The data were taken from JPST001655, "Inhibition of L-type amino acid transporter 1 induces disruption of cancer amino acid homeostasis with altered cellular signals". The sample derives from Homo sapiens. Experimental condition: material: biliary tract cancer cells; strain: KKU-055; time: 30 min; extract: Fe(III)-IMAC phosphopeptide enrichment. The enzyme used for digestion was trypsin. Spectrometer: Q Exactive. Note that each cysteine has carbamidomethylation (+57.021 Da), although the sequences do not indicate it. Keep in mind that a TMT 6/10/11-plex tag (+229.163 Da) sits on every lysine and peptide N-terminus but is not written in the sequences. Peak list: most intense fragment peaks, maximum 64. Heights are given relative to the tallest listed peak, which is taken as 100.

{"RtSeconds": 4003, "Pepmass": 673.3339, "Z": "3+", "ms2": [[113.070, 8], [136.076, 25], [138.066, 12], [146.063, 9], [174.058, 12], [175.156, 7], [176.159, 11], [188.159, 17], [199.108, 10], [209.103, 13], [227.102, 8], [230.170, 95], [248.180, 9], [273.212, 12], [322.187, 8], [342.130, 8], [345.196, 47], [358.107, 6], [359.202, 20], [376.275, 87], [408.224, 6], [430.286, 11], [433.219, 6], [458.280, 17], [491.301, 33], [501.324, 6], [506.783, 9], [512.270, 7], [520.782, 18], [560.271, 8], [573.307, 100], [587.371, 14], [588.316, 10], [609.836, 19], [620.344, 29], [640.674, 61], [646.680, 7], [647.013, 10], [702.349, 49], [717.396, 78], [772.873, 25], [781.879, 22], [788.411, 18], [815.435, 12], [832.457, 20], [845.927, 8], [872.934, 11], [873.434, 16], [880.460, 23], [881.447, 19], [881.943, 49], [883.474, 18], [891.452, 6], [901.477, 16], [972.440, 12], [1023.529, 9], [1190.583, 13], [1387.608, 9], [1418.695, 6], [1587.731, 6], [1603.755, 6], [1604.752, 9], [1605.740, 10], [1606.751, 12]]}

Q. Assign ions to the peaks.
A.
y1	376.28
y2	491.30
y3	620.34
y4	717.40
y4 2+	359.20
y5	880.46
b1	345.20
b2	458.28
b3	573.31
b4	702.35
b5	815.44
y8-H3PO4 2+	609.84
y11-H3PO4 2+	788.41
b7-H3PO4 2+	520.78
b11-H3PO4 2+	772.87
a2	430.29
prec-H3PO4 3+	640.67
int(PE-CO)	199.11
int(PE)	227.10
int(PED)	342.13
Imm-Y	136.08
whole tag	230.17

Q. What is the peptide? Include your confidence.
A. DLDELS[Phospho]RYPEDK 0.99